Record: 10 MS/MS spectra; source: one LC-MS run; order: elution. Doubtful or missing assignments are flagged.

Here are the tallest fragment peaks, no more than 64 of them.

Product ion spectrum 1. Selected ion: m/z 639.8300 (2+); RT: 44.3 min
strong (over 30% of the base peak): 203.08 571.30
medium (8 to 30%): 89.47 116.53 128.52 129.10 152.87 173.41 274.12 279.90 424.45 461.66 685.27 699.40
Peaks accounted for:
y5 571.30
y6 +K 699.40
b2 +AM 203.08
b3 +A 274.12
Leading candidate: AMAAAYKPPAMR isolated at M+1 [good, 90%]
Modifications: none
Calculated monoisotopic mass: 1276.6420 Da
Intensity explained: 45%
Cleavages seen: 4 of 11

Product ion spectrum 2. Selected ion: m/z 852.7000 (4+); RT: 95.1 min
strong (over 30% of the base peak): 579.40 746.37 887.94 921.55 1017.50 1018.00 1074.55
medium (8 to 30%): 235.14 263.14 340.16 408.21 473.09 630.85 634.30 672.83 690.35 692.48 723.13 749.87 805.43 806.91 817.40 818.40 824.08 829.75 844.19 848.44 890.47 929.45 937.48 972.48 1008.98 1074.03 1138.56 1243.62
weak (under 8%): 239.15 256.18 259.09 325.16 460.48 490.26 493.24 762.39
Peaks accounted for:
y4 408.21
y6 +PE 634.30
y7 +K 762.39
y13^2 749.87
y15^2 +YI 887.94
y16^2 +V 937.48
y17^2 +C(+57.02) 1017.50
y18^2 +L 1074.03
y21^2 +PNQ 1243.62
b2 +VR 256.18
b5 +PII 579.40
b6 +I 692.48
b8 +ND 921.55
b11^2 +PNQ 630.85
y17-NH3^2 1008.98
b2-NH3 239.15
int(VY-CO) 235.14
int(VY) 263.14
int(PNQ) 340.16
y17^2 M+1 1018.00
Leading candidate: VRPIIINDPNQLC(+57.02)VYINLHDEKKPESSSK isolated at M+1 [good, 90%]
Modifications: carbamidomethylation on C13
Calculated monoisotopic mass: 3405.7715 Da
Intensity explained: 63%
Cleavages seen: 12 of 28

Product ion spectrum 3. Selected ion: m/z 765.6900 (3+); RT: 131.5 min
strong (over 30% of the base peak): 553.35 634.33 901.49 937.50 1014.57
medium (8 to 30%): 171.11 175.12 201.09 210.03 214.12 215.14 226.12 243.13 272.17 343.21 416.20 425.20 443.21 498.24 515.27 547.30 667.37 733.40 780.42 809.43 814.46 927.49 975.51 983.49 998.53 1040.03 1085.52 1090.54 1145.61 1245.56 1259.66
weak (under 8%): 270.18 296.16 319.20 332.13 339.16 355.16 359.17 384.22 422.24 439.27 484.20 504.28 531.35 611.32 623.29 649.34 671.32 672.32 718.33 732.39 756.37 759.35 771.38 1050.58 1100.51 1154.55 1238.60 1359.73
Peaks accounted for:
y1 +R 175.12
y5 547.30
y6 +S 634.33
y7 +V 733.40
y9 +NQ 975.51
y10 +D 1090.54
b2 +EI 243.13
b4 +AE 443.21
b6 +MP 671.32
b3-H2O 296.16
b4-H2O 425.20
a2 215.14
precursor-H2O^3 759.35
int(AEM) 332.13
int(PQE) 355.16
int(PQEE) 484.20
b6 M+1 672.32
Leading candidate: EIAEMPQEEFDNQVSGMIAR isolated at M+1 [good, 90%]
Modifications: none
Calculated monoisotopic mass: 2293.0355 Da
Intensity explained: 25%
Cleavages seen: 9 of 19

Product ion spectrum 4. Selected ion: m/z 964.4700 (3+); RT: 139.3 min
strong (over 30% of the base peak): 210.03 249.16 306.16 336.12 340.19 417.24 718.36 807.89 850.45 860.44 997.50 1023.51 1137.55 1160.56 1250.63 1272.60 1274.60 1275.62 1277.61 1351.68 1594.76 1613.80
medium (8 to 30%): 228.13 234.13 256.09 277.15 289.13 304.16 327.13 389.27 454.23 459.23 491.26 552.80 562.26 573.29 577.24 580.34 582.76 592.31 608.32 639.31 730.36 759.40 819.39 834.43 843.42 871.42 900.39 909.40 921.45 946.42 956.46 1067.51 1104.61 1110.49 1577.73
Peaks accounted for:
y4 491.26
y5 +T 592.31
y7 +EL 834.43
y8 +Y 997.50
y9 +Y 1160.56
y10 +N 1274.60
y13 +PLE 1613.80
b3 +DGY 336.12
b10^2 582.76
b11 +L 1277.61
b11^2 639.31
int(PLEN) 454.23
y10 M+1 1275.62
Leading candidate: DGYVYKHDVSLPLENYYELTNVMK isolated at M+1 [good, 85%]; DGYVYKHDVSLPLEN(+0.98)YYELTNVMK [speculative, 5%]
Modifications: none
Calculated monoisotopic mass: 2889.3895 Da
Intensity explained: 26%
Cleavages seen: 9 of 23

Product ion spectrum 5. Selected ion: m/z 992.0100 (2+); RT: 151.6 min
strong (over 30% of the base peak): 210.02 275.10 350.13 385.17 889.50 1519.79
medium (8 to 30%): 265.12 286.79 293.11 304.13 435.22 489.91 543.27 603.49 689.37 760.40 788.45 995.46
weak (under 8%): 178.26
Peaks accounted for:
y6 689.37
y7 +V 788.45
y8 +T 889.50
y14 1519.79
y14^2 760.40
b2 +EY 293.11
b3 +G 350.13
b2-H2O 275.10
a2 265.12
int(PTAD) 385.17
Leading candidate: EYGLPTADFVTVSIENVK isolated at M+1 [good, 90%]
Modifications: none
Calculated monoisotopic mass: 1981.0044 Da
Intensity explained: 74%
Cleavages seen: 6 of 17

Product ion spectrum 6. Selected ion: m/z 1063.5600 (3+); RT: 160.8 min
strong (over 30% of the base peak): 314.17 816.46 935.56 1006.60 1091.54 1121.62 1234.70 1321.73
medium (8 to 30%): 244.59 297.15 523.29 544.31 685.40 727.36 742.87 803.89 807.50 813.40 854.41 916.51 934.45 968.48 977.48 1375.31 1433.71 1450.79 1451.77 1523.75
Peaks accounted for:
y7 807.50
y9 +GA 935.56
y10 +A 1006.60
y11 +D 1121.62
y12 +L 1234.70
y13 +S 1321.73
y14 +E 1450.79
b3 +LAE 314.17
b13 1523.75
b17^2 977.48
b19^2 +LD 1091.54
y18-NH3^2 916.51
b14-H2O^2 803.89
b17-H2O^2 968.48
Leading candidate: LAELMEEHKEELATLESLDAGAVYTLALK isolated at M+1 [good, 90%]
Modifications: none
Calculated monoisotopic mass: 3186.6370 Da
Intensity explained: 66%
Cleavages seen: 9 of 28

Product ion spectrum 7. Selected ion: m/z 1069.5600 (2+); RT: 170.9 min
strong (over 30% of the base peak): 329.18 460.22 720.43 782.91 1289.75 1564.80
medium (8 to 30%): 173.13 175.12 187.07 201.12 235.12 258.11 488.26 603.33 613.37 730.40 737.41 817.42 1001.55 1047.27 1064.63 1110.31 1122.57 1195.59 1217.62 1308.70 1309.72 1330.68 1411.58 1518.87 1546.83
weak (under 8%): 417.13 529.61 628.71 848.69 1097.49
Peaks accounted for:
y1 +R 175.12
y4 +WIE 603.33
y6 +VD 817.42
y8 +AI 1001.55
y10 +TD 1217.62
y11 +L 1330.68
y13 +PH 1564.80
y13^2 782.91
b2 +TV 201.12
b3 +Q 329.18
b4 +M 460.22
y13-H2O 1546.83
a2 173.13
int(DA) 187.07
int(PH) 235.12
Leading candidate: TVQMIPHLTDAIVDWIER isolated at M+1 [firm, 99%]
Modifications: none
Calculated monoisotopic mass: 2136.1038 Da
Intensity explained: 56%
Cleavages seen: 10 of 17

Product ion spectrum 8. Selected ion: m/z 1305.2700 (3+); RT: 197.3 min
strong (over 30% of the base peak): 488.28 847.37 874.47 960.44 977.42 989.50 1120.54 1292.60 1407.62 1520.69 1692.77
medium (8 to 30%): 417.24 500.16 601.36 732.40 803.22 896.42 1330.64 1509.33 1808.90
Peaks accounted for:
y3 +IER 417.24
y4 +A 488.28
y5 +L 601.36
y6 +M 732.40
y8 +AA 874.47
y9 +D 989.50
y10 +M 1120.54
y12 +GD 1292.60
y13 +D 1407.62
y14 +L 1520.69
b8 977.42
b14 1692.77
b15^2 +V 896.42
b16^2 +Q 960.44
b24-H2O^2 1330.64
Leading candidate: NIFSFC(+57.02)HAPVNFEEVQVSSSLLDGDMDAAMLAIER isolated at M+1 [fair, 65%]; NIFSFC(+57.02)HAPVN(+0.98)FEEVQVSSSLLDGDMDAAMLAIER [speculative, 15%]; another sequence or form [speculative, 20%]

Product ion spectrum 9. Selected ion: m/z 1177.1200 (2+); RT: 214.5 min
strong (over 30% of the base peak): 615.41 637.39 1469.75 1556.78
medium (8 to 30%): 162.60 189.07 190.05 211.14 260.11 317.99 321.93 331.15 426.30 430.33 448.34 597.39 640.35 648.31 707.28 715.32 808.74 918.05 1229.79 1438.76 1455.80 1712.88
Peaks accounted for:
y7 648.31
y14 1469.75
y15 +S 1556.78
y17 +GV 1712.88
b2 +GM 189.07
b3 +A 260.11
b4 +A 331.15
b7 +PLV 640.35
Leading candidate: GMAAPLVGVSPLFAVFFGGC(+57.02)AVGK isolated at M+1 [good, 90%]
Modifications: carbamidomethylation on C20
Calculated monoisotopic mass: 2351.2170 Da
Intensity explained: 36%
Cleavages seen: 7 of 23

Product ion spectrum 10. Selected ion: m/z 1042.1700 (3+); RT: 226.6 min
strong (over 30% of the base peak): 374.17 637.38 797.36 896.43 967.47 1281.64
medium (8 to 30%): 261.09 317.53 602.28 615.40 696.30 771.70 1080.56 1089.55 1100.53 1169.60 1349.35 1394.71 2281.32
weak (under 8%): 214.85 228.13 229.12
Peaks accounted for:
y6 797.36
y7 +V 896.43
y8 +A 967.47
y9 +L 1080.56
y11 +NS 1281.64
y12 +L 1394.71
b2 +ME 261.09
b3 +L 374.17
b5 +ID 602.28
int(LN) 228.13
int(ID) 229.12
Leading candidate: MELIDLEDDQIDAEVLNSLAVTMENFR isolated at M+1 [good, 85%]; another sequence or form [speculative, 15%]
Modifications: none
Calculated monoisotopic mass: 3122.4788 Da
Intensity explained: 65%
Cleavages seen: 9 of 26

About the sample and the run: Sample origin: Caenorhabditis elegans. The sample: material: whole worms; extract: tryptic digest of worm lysate. Protein cleavage by trypsin. Instrument used: Q Exactive.